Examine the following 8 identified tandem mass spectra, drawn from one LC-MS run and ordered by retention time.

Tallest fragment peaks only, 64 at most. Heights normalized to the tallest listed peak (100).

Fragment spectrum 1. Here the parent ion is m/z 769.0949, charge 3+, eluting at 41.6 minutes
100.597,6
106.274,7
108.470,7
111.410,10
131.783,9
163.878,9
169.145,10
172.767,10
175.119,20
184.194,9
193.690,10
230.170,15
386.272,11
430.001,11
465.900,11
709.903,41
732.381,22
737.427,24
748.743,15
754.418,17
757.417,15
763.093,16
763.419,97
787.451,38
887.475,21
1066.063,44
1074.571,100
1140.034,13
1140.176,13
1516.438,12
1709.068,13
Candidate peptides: {"[TMT6plex]-RETGVDLTK[TMT6plex]DNMALQR": "very likely, 90%"}
Order not fixed by the main ion series: E2-D6, L7-D10, N11-Q15
Annotation:
100.597,6 ?
106.274,7 ?
108.470,7 ?
111.410,10 ?
131.783,9 ?
163.878,9 ?
169.145,10 ?
172.767,10 ?
175.119,20 y1
184.194,9 ?
193.690,10 ?
230.170,15 intact tag
386.272,11 b1
430.001,11 ?
465.900,11 ?
709.903,41 y10^2+
732.381,22 y6
737.427,24 ?
748.743,15 ?
754.418,17 ?
757.417,15 ?
763.093,16 precursor-18^3+
763.419,97 precursor-17^3+
787.451,38 b10^2+
887.475,21 b6
1066.063,44 ?
1074.571,100 ?
1140.034,13 ?
1140.176,13 ?
1516.438,12 ?
1709.068,13 ?

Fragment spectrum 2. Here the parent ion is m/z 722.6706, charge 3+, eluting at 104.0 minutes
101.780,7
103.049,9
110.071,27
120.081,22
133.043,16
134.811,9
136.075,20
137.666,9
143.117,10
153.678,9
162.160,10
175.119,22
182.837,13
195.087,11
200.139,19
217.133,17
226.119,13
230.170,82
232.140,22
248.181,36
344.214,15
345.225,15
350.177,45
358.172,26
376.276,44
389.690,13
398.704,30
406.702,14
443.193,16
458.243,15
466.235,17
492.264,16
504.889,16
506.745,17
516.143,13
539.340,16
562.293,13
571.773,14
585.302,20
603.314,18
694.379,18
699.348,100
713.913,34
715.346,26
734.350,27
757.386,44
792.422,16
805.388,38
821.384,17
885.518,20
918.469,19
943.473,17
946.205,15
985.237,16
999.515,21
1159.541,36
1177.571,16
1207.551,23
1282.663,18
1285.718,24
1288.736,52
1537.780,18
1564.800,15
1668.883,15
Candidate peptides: {"[TMT6plex]-HSM[Oxidation]NPFC[Carbamidomethyl]EIAMEEAVR": "very likely, 95%"}
Order not fixed by the main ion series: H1-N4, C7-E8, A14-V15
Annotation:
101.780,7 ?
103.049,9 ?
110.071,27 imm(H)
120.081,22 imm(F)
133.043,16 imm(C(cam))
134.811,9 ?
136.075,20 ?
137.666,9 ?
143.117,10 ?
153.678,9 ?
162.160,10 ?
175.119,22 y1
182.837,13 ?
195.087,11 ?
200.139,19 ?
217.133,17 ?
226.119,13 ?
230.170,82 intact tag
232.140,22 ?
248.181,36 ?
344.214,15 ?
345.225,15 y3
350.177,45 ?
358.172,26 b4^2+
376.276,44 ?
389.690,13 ?
398.704,30 ?
406.702,14 b5^2+
443.193,16 ?
458.243,15 ?
466.235,17 ?
492.264,16 ?
504.889,16 ?
506.745,17 ?
516.143,13 ?
539.340,16 ?
562.293,13 ?
571.773,14 ?
585.302,20 y5-18
603.314,18 y5
694.379,18 ?
699.348,100 ?
713.913,34 ?
715.346,26 b4
734.350,27 y6
757.386,44 ?
792.422,16 ?
805.388,38 y7
821.384,17 ?
885.518,20 ?
918.469,19 y8
943.473,17 ?
946.205,15 ?
985.237,16 ?
999.515,21 ?
1159.541,36 ?
1177.571,16 ?
1207.551,23 y10
1282.663,18 ?
1285.718,24 ?
1288.736,52 ?
1537.780,18 ?
1564.800,15 ?
1668.883,15 ?

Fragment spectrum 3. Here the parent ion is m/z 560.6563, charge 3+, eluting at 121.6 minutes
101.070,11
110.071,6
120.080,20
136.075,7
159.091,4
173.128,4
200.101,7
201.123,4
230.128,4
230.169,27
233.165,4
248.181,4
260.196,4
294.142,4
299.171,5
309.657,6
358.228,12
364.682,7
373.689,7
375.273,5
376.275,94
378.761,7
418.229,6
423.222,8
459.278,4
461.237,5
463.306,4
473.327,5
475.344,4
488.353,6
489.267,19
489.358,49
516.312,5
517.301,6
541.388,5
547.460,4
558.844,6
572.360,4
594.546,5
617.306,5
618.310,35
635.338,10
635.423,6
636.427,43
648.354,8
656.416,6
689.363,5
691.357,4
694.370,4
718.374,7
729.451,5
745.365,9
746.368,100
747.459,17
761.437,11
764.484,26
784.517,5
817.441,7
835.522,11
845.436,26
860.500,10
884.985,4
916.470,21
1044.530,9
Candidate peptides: {"[TMT6plex]-QMEQVAQFLK[TMT6plex]": "near certain, 99%"}
Order not fixed by the main ion series: none
Annotation:
101.070,11 imm(Q)
110.071,6 ?
120.080,20 imm(F)
136.075,7 ?
159.091,4 ?
173.128,4 ?
200.101,7 int. AQ
201.123,4 ?
230.128,4 ?
230.169,27 intact tag
233.165,4 ?
248.181,4 ?
260.196,4 ?
294.142,4 ?
299.171,5 int. QVA
309.657,6 ?
358.228,12 b1
364.682,7 ?
373.689,7 ?
375.273,5 ?
376.275,94 y1
378.761,7 ?
418.229,6 ?
423.222,8 ?
459.278,4 ?
461.237,5 ?
463.306,4 ?
473.327,5 ?
475.344,4 ?
488.353,6 ?
489.267,19 b2
489.358,49 y2
516.312,5 ?
517.301,6 ?
541.388,5 ?
547.460,4 ?
558.844,6 ?
572.360,4 ?
594.546,5 ?
617.306,5 ?
618.310,35 b3
635.338,10 ?
635.423,6 ?
636.427,43 y3
648.354,8 ?
656.416,6 ?
689.363,5 ?
691.357,4 ?
694.370,4 ?
718.374,7 a4
729.451,5 ?
745.365,9 ?
746.368,100 b4
747.459,17 y4-17
761.437,11 ?
764.484,26 y4
784.517,5 ?
817.441,7 a5
835.522,11 y5
845.436,26 b5
860.500,10 ?
884.985,4 ?
916.470,21 b6
1044.530,9 b7

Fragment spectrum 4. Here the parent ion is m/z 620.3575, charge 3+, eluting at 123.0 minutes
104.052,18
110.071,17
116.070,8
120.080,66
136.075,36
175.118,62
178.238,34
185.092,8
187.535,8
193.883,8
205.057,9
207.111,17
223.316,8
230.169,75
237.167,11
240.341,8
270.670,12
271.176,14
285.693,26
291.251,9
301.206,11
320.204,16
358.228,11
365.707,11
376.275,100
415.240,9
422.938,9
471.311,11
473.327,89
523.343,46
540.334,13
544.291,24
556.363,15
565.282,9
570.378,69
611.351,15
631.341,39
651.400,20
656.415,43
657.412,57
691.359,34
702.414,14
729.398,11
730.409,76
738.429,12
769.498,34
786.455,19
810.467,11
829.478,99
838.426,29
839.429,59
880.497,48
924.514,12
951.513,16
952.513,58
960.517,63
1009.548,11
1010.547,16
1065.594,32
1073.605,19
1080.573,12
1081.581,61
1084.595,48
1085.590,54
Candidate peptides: {"[TMT6plex]-QIC[Carbamidomethyl]VVMLESPPK[TMT6plex]": "near certain, 99%"}
Order not fixed by the main ion series: none
Annotation:
104.052,18 imm(M)
110.071,17 ?
116.070,8 ?
120.080,66 ?
136.075,36 ?
175.118,62 ?
178.238,34 ?
185.092,8 ?
187.535,8 ?
193.883,8 ?
205.057,9 ?
207.111,17 ?
223.316,8 ?
230.169,75 intact tag
237.167,11 y2^2+
240.341,8 ?
270.670,12 ?
271.176,14 ?
285.693,26 y3^2+
291.251,9 ?
301.206,11 ?
320.204,16 y4-18^2+
358.228,11 b1
365.707,11 ?
376.275,100 y1
415.240,9 ?
422.938,9 ?
471.311,11 b2
473.327,89 y2
523.343,46 ?
540.334,13 ?
544.291,24 ?
556.363,15 ?
565.282,9 ?
570.378,69 y3
611.351,15 ?
631.341,39 b3
651.400,20 ?
656.415,43 ?
657.412,57 y4
691.359,34 ?
702.414,14 a4
729.398,11 ?
730.409,76 b4
738.429,12 ?
769.498,34 ?
786.455,19 y5
810.467,11 ?
829.478,99 b5
838.426,29 ?
839.429,59 ?
880.497,48 ?
924.514,12 ?
951.513,16 ?
952.513,58 ?
960.517,63 b6
1009.548,11 ?
1010.547,16 ?
1065.594,32 ?
1073.605,19 b7
1080.573,12 ?
1081.581,61 ?
1084.595,48 ?
1085.590,54 ?
Likely co-fragmented peptide: [TMT6plex]-AENFFILR/2 at m/z 619.86, with y1 175.118 | b3 544.291 | b4 691.359 | b5 838.426 | b6 951.513

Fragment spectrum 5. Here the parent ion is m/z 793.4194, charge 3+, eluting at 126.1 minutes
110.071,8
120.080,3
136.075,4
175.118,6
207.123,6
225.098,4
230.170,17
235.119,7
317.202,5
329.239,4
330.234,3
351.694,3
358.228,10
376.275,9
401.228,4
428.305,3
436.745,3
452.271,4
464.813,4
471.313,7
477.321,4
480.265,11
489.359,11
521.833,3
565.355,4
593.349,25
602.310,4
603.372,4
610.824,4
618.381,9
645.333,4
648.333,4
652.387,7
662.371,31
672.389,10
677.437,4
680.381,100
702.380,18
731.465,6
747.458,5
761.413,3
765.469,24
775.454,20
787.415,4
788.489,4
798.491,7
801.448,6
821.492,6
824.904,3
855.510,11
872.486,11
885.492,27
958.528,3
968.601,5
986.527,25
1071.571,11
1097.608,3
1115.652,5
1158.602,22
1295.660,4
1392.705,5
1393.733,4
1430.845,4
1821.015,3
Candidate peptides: {"[TMT6plex]-VVGGC[Carbamidomethyl]VANPHSWPWQVSLR": "near certain, 99%"}
Order not fixed by the main ion series: G3-C5, P13-L18
Annotation:
110.071,8 imm(H)
120.080,3 ?
136.075,4 ?
175.118,6 y1
207.123,6 ?
225.098,4 ?
230.170,17 intact tag
235.119,7 ?
317.202,5 ?
329.239,4 b1
330.234,3 ?
351.694,3 ?
358.228,10 ?
376.275,9 ?
401.228,4 ?
428.305,3 b2
436.745,3 ?
452.271,4 ?
464.813,4 ?
471.313,7 ?
477.321,4 ?
480.265,11 ?
489.359,11 ?
521.833,3 ?
565.355,4 ?
593.349,25 ?
602.310,4 b10-17^2+
603.372,4 ?
610.824,4 b10^2+
618.381,9 ?
645.333,4 b11-18^2+
648.333,4 y10^2+
652.387,7 ?
662.371,31 ?
672.389,10 ?
677.437,4 ?
680.381,100 ?
702.380,18 b5
731.465,6 ?
747.458,5 ?
761.413,3 ?
765.469,24 ?
775.454,20 ?
787.415,4 precursor-18^3+
788.489,4 ?
798.491,7 ?
801.448,6 b6
821.492,6 ?
824.904,3 ?
855.510,11 ?
872.486,11 b7
885.492,27 y7
958.528,3 a8
968.601,5 ?
986.527,25 b8
1071.571,11 y8
1097.608,3 ?
1115.652,5 ?
1158.602,22 y9
1295.660,4 y10
1392.705,5 y11
1393.733,4 ?
1430.845,4 ?
1821.015,3 ?

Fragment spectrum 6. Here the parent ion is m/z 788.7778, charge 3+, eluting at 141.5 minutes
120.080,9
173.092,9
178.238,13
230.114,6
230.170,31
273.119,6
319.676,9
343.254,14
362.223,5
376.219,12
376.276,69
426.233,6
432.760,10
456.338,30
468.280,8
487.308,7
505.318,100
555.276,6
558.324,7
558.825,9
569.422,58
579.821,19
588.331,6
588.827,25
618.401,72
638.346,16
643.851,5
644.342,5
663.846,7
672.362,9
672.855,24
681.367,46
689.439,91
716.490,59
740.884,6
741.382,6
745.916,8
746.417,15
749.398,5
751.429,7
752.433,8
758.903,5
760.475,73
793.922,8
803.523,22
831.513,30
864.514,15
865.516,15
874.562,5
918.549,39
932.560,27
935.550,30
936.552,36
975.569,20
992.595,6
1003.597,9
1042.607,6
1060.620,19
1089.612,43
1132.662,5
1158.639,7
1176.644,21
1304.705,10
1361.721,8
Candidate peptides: {"[TMT6plex]-LLLFSDGNSQGATAAAIEK[TMT6plex]": "near certain, 99%"}
Order not fixed by the main ion series: none
Annotation:
120.080,9 imm(F)
173.092,9 int. AT
178.238,13 ?
230.114,6 int. GAT
230.170,31 intact tag
273.119,6 int. SQG
319.676,9 ?
343.254,14 b1
362.223,5 ?
376.219,12 ?
376.276,69 y1
426.233,6 ?
432.760,10 ?
456.338,30 b2
468.280,8 ?
487.308,7 y2-18
505.318,100 y2
555.276,6 ?
558.324,7 ?
558.825,9 ?
569.422,58 b3
579.821,19 ?
588.331,6 ?
588.827,25 ?
618.401,72 y3
638.346,16 ?
643.851,5 ?
644.342,5 ?
663.846,7 ?
672.362,9 ?
672.855,24 ?
681.367,46 ?
689.439,91 y4
716.490,59 b4
740.884,6 ?
741.382,6 ?
745.916,8 ?
746.417,15 ?
749.398,5 ?
751.429,7 ?
752.433,8 ?
758.903,5 ?
760.475,73 y5
793.922,8 ?
803.523,22 b5
831.513,30 y6
864.514,15 ?
865.516,15 ?
874.562,5 ?
918.549,39 b6
932.560,27 y7
935.550,30 ?
936.552,36 ?
975.569,20 b7
992.595,6 ?
1003.597,9 y8
1042.607,6 y9-18
1060.620,19 y9
1089.612,43 b8
1132.662,5 ?
1158.639,7 b9-18
1176.644,21 b9
1304.705,10 b10
1361.721,8 b11

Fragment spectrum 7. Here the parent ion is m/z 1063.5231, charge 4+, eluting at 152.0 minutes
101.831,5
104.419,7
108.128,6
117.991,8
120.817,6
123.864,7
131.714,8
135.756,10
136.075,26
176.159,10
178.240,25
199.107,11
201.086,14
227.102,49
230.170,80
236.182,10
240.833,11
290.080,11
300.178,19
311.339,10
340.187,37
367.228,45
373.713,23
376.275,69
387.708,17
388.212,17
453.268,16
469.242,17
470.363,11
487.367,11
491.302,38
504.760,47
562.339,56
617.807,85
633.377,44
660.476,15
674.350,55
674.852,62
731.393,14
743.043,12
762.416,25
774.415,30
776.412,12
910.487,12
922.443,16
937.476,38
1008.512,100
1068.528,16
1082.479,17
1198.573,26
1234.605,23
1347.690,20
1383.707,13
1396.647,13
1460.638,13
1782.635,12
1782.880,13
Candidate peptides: {"[TMT6plex]-HPYFYAPELLYYAEEYK[TMT6plex]GVFTEC[Carbamidomethyl]C[Carbamidomethyl]EAADK[TMT6plex]": "near certain, 99%"}
Order not fixed by the main ion series: P2-F4, P7-E8, L10-E15, Y16-E22
Annotation:
101.831,5 ?
104.419,7 ?
108.128,6 ?
117.991,8 ?
120.817,6 ?
123.864,7 ?
131.714,8 ?
135.756,10 ?
136.075,26 imm(Y)
176.159,10 ?
178.240,25 ?
199.107,11 int. PE-28
201.086,14 int. AE
227.102,49 int. PE
230.170,80 intact tag
236.182,10 ?
240.833,11 ?
290.080,11 int. EC[Carbamidomethyl]
300.178,19 ?
311.339,10 ?
340.187,37 int. PEL
367.228,45 b1
373.713,23 ?
376.275,69 y1
387.708,17 b4^2+
388.212,17 b4^2+ isotope
453.268,16 int. PELL
469.242,17 b5^2+
470.363,11 ?
487.367,11 ?
491.302,38 y2
504.760,47 b6^2+
562.339,56 y3
617.807,85 b8^2+
633.377,44 y4
660.476,15 ?
674.350,55 b9^2+
674.852,62 b9^2+ isotope
731.393,14 ?
743.043,12 ?
762.416,25 y5
774.415,30 b4
776.412,12 ?
910.487,12 ?
922.443,16 y6
937.476,38 b5
1008.512,100 b6
1068.528,16 y14^2+
1082.479,17 y7
1198.573,26 ?
1234.605,23 b8
1347.690,20 b9
1383.707,13 ?
1396.647,13 ?
1460.638,13 ?
1782.635,12 ?
1782.880,13 ?

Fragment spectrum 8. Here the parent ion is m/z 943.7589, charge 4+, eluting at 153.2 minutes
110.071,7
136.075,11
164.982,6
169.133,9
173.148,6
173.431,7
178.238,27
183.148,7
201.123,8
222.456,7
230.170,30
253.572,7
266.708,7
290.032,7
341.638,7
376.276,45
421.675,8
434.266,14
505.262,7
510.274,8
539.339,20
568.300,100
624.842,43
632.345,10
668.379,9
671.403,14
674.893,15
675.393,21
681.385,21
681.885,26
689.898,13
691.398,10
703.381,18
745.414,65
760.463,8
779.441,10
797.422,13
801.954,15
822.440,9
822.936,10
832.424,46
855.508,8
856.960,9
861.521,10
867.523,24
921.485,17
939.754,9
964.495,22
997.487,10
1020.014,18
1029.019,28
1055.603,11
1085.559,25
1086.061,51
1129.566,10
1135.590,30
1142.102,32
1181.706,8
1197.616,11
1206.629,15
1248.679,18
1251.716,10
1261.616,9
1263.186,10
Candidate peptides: {"[TMT6plex]-RLEAAYSDLLQLLESEK[TMT6plex]DLEEAEEYK[TMT6plex]": "near certain, 99%"}
Order not fixed by the main ion series: R1-D8, S15-A22
Annotation:
110.071,7 ?
136.075,11 imm(Y)
164.982,6 ?
169.133,9 ?
173.148,6 ?
173.431,7 ?
178.238,27 ?
183.148,7 ?
201.123,8 ?
222.456,7 ?
230.170,30 intact tag
253.572,7 ?
266.708,7 ?
290.032,7 ?
341.638,7 ?
376.276,45 y1
421.675,8 ?
434.266,14 ?
505.262,7 ?
510.274,8 ?
539.339,20 y2
568.300,100 b8^2+
624.842,43 b9^2+
632.345,10 ?
668.379,9 y3
671.403,14 ?
674.893,15 ?
675.393,21 ?
681.385,21 b10^2+
681.885,26 b10^2+ isotope
689.898,13 ?
691.398,10 ?
703.381,18 int. ESEK[TMT6plex]
745.414,65 b11^2+
760.463,8 ?
779.441,10 ?
797.422,13 y4
801.954,15 b12^2+
822.440,9 ?
822.936,10 ?
832.424,46 ?
855.508,8 ?
856.960,9 ?
861.521,10 ?
867.523,24 ?
921.485,17 ?
939.754,9 ?
964.495,22 y12^2+
997.487,10 ?
1020.014,18 y13-18^2+
1029.019,28 y13^2+
1055.603,11 ?
1085.559,25 y14^2+
1086.061,51 y14^2+ isotope
1129.566,10 ?
1135.590,30 b8
1142.102,32 y15^2+
1181.706,8 ?
1197.616,11 y16-17^2+
1206.629,15 ?
1248.679,18 b9
1251.716,10 ?
1261.616,9 ?
1263.186,10 ?

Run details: The sample was taken from Felis catus. Sample details: material: kidney medulla. Protease: trypsin. Note that the instrument was Orbitrap Fusion Lumos.